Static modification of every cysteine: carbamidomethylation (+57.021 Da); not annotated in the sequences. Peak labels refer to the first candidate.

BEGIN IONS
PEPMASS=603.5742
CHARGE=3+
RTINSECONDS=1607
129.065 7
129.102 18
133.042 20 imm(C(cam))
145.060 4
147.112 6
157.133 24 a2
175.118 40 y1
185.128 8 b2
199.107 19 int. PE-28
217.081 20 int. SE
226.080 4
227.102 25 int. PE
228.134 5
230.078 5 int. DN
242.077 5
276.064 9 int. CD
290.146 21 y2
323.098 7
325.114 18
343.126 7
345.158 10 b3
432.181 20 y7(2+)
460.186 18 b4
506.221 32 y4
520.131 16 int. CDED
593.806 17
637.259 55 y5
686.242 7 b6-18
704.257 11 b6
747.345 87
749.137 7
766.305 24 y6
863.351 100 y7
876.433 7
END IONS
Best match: LACDEDNQPEMSEDR
Match probability: 0.99
Could also be: none in contention
Modified residues: only the fixed ones; Elemental formula: C69H109N21O32S2; Precursor mass error: +1.0 ppm; Explained intensity: 71%; Protein match: Flavodoxin-like domain-containing protein (PANT1444_LOCUS19329, A0A6T7TZC0); Residues: 175-189; Species: Phaeocystis antarctica; Peptide ends: one end was not made by the enzyme; Residues the ladder does not order: L1-A2, E5-D6, N7-Q8, S12-E13

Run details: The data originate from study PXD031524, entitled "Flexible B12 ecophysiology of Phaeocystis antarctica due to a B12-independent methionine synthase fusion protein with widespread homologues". Organism: Phaeocystis antarctica. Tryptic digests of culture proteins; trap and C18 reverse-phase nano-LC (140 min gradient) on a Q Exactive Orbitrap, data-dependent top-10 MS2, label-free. Digestion was done with trypsin. Acquired on Q Exactive.